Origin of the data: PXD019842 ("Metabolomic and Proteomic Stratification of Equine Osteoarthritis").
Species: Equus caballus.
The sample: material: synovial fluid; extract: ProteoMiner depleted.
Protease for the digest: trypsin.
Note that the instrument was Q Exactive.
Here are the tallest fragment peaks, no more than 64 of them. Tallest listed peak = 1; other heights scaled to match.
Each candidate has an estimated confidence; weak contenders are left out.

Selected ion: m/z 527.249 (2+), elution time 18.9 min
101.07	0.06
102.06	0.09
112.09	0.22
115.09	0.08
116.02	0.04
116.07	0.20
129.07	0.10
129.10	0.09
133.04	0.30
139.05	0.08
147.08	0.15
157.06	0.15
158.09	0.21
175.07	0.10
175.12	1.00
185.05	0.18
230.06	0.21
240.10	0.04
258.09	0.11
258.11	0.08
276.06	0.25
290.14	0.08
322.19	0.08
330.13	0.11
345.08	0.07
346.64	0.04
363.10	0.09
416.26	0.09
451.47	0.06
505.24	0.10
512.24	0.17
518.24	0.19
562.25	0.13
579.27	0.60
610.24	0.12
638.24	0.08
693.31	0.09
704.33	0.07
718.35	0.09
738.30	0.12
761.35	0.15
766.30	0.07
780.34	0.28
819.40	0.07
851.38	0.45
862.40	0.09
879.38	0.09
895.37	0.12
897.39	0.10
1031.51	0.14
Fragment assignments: immonium Q at 101.07, immonium R-NH3 at 112.09, a2+ at 147.08, b2-H2O+ at 157.06, y1-NH3+ at 158.09, b2+ at 175.07, y1+ at 175.12, b3-H2O+ at 258.11, y3+ at 416.26, p-H2O++ at 518.24, a7+ at 610.24, b7+ at 638.24, y6-NH3+ at 704.33, a8+ at 738.30, y7-NH3+ at 761.35, b8+ at 766.30, a9+ at 851.38, y8-NH3+ at 862.40, b9+ at 879.38
Hits:
- SSTGPGEQLR + a sodium ion in place of a proton (+21.982 Da) (site open): 40%
Precursor neutral mass: 1052.483 Da